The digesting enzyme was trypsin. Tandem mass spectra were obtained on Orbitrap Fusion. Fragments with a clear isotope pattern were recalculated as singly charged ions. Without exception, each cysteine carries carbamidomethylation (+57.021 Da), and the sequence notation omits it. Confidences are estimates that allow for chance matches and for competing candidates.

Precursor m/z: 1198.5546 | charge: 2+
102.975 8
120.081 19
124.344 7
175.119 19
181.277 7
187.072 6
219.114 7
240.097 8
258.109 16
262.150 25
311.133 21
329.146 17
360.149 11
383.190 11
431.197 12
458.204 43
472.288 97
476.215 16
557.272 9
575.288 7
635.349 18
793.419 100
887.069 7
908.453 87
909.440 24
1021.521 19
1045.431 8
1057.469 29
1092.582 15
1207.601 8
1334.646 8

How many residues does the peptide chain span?
Residues: 22.

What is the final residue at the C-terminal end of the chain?
R = arginine.

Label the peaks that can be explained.
175.119  y1
262.150  y2
472.288  y4
635.349  y5
793.419  y7
908.453  y8
1021.521  y9
1092.582  y10
187.072  b2
258.109  b3
329.146  b4
476.215  b5
575.288  b6
240.097  b3-18
311.133  b4-18
458.204  b5-18
557.272  b6-18
1045.431  b10-17
219.114  internal AF
120.081  imm. F

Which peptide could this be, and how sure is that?
- EGAAFVEDNEQNALN[+0.9840]GTYPLSR [confident, 99%]